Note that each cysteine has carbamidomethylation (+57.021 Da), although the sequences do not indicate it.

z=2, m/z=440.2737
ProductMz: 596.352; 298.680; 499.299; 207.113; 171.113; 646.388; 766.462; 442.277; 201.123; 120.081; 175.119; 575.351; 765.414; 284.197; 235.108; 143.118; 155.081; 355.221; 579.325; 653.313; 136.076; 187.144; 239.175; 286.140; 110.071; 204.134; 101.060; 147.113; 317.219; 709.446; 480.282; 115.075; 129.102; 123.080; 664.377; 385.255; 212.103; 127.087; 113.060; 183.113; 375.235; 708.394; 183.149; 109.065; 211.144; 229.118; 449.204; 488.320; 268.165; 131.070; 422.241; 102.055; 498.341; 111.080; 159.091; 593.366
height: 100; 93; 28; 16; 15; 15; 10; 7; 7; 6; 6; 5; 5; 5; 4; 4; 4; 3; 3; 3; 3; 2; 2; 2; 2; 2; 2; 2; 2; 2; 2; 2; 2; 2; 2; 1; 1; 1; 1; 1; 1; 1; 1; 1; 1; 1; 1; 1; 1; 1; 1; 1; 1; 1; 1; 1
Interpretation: LGLPGGPLR, 99%
Modifications: none | Calculated monoisotopic mass: 878.5338 Da | Explained intensity: 73% | Source protein: 4-hydroxy-tetrahydrodipicolinate synthase (dapA2, A0A2A2UGL5) | Residues: 266-274 | Observed mass: 878.533 Da
Interpreted peaks: 127.087 is int PG-CO; 143.118 is a2; 155.081 is int PG; 171.113 is b2; 175.119 is y1; 183.149 is int LP-CO; 211.144 is int LP; 212.103 is int PGG; 268.165 is int GLP; 284.197 is b3; 298.680 is y6++; 355.221 is y7++; 385.255 is y3; 422.241 is int PGGPL; 442.277 is y4; 499.299 is y5; 579.325 is y6-NH3; 596.352 is y6; 766.462 is y8

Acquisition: The proteins were cleaved with trypsin. These are HCD spectra acquired on Orbitrap Exploris 480.